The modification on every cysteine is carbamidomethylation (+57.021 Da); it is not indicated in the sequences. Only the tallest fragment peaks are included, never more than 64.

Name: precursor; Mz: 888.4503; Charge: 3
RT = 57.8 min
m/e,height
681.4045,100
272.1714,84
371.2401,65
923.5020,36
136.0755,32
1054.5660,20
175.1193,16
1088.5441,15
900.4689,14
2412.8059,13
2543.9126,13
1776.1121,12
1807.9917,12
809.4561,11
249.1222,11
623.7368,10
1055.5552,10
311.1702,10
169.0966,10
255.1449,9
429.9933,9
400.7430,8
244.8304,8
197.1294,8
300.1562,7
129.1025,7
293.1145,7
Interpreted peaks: y1 +R = 175.12; y2 +P = 272.17; y3 +V = 371.24; y6 +PNV = 681.40; y7 +Q = 809.46; y8 +N = 923.50; b3 +LGE = 300.16; y2-NH3 = 255.14; VP internal = 197.13; EY internal = 293.11; PNV internal = 311.17; imm Y = 136.08
What it could be:
#1 LGELPHDQDVVEYIMNQPNVVPR with an M+1 precursor [90%]
Modified residues: none | Chemical formula: C117H184N32O37S | Calculated mass: 2661.3221 Da | Intensity explained: 69% | Backbone bonds with an ion: 7 of 22 | Residues whose order the peaks leave open: L1-E3, L4-M15, P18-V20

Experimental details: The sample was obtained from Homo sapiens. The peptide ions were fragmented by HCD.